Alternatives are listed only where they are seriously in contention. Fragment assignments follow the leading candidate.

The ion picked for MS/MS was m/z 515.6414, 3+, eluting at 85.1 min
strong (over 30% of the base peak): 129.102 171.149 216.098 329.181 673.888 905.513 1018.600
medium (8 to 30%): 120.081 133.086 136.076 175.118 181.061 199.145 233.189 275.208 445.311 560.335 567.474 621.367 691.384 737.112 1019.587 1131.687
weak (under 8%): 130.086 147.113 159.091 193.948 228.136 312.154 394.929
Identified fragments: y1+ +K 147.113, y2+ +K 275.208, y4+ +GL 445.311, y5+ +D 560.335, y6+ +M 691.384, y8+ +TL 905.513, y9+ +L 1018.600, y10+ +L 1131.687, y12++ +SQ 673.888, b2+ +VV 199.145, y1-H2O+ 129.102, y1-NH3+ 130.086, y11-H2O++ 621.367, a2+ 171.149, internal SQ 216.098, internal SQL 329.181
Proposed peptide: VVSQLLTLMDGLKK, 0.99
Modifications: none; Molecular formula: C69H125N17O20S; Intensity explained: 81%; Cleavages seen: 9 of 13; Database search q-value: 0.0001; Taxon: Plasmodium falciparum; Precursor neutral mass: 1543.902 Da

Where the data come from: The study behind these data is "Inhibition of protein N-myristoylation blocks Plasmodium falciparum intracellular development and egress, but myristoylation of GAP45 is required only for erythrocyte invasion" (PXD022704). Species of origin: Plasmodium falciparum 3D7. Sample conditions: strain: 3D7; material: schizont-stage parasites (saponin-lysed infected erythrocytes); treatment: vehicle (DMSO); time: 11 hours labelling, 34 to 45 hours post-invasion; medium: RPMI 1640 with Albumax II; extract: YnMyr-labelled proteins, neutravidin enriched. Protein cleavage by trypsin. Which instrument? Q Exactive.